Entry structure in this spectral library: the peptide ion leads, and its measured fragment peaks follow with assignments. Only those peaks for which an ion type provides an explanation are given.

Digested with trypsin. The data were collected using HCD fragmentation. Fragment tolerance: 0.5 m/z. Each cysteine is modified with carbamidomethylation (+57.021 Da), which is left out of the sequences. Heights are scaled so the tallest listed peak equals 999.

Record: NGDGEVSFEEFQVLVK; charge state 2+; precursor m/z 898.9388
1225.63 Th / 999 <y10>
1138.66 Th / 391 <y9>
359.23 Th / 381 <y3>
172.06 Th / 374 <b2>
1226.63 Th / 357 <y10 isotope>
991.49 Th / 354 <y8>
458.25 Th / 292 <y4>
456.07 Th / 288 <b5-NH3>
341.14 Th / 275 <y3-H2O>
733.38 Th / 270 <y6>
473.14 Th / 257 <b5>
862.48 Th / 256 <y7>
586.37 Th / 236 <y5>
1324.66 Th / 233 <y11>
147.12 Th / 227 <y1>
287.00 Th / 204 <b3>
270.04 Th / 201 <b3-NH3>
246.16 Th / 201 <y2>
344.16 Th / 198 <b4>
455.10 Th / 198 <b5-H2O>
228.08 Th / 191 <y2-H2O>
327.10 Th / 173 <b4-NH3>
259.13 Th / 151 <a3>
Chance of being right: 99%

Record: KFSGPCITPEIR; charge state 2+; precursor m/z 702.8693
1129.59 Th / 999 <y10>
1042.52 Th / 479 <y9>
288.11 Th / 431 <y2>
1276.56 Th / 392 <y11>
1130.55 Th / 389 <y10 isotope>
258.07 Th / 374 <b2-H2O>
985.53 Th / 365 <y8>
615.31 Th / 280 <y5>
120.08 Th / 274 <imm F>
175.12 Th / 266 <y1>
514.26 Th / 210 <y4>
497.29 Th / 132 <y4-NH3>
728.32 Th / 131 <y6>
157.05 Th / 109 <y1-H2O>
1277.70 Th / 107 <y11 isotope>
345.07 Th / 103 <b3-H2O>
Chance of being right: 99%